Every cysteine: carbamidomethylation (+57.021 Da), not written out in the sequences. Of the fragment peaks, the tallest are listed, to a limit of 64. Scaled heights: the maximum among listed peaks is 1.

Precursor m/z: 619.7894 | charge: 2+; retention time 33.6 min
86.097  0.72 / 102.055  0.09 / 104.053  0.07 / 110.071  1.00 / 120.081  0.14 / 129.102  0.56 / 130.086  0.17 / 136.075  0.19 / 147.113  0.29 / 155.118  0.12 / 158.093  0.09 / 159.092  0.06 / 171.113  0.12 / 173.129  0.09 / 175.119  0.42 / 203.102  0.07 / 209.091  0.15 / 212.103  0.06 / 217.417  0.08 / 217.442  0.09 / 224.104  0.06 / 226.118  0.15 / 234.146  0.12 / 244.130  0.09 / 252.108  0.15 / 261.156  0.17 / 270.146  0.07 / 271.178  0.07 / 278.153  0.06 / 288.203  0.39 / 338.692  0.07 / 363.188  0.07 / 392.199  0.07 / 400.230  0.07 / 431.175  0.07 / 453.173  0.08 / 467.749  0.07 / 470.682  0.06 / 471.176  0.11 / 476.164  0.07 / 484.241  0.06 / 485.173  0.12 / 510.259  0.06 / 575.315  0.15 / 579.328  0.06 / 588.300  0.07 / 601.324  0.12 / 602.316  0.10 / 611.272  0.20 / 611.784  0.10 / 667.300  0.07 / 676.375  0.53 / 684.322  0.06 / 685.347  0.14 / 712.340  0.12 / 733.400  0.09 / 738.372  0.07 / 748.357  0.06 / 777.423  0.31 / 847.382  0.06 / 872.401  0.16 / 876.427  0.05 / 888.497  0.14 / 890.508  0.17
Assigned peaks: y1 at 147.113, y2 at 261.156, y3 at 392.199, b1 at 155.118, b2 at 270.146, b4 at 484.241, b6 at 684.322, b7 at 847.382, y1-H2O at 129.102, y1-NH3 at 130.086, y2-NH3 at 244.130, b6-NH3 at 667.300, prec-NH3 2+ at 611.272, imm(E) at 102.055, imm(M) at 104.053, imm(Y) at 136.075
Putative peptide: [Delta:H(2)C(2)]-KDVDEAYMNK (55%)
Observed mass: 1237.564 Da

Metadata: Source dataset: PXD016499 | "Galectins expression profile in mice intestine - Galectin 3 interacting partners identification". Sample from Mus musculus. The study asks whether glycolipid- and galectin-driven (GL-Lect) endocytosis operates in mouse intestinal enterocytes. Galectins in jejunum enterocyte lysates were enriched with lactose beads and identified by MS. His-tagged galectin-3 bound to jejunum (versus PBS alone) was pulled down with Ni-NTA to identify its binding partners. Experimental condition: strain: C57BL/6; material: jejunum enterocytes. Proteolysis was carried out with trypsin. Fragmentation method: HCD.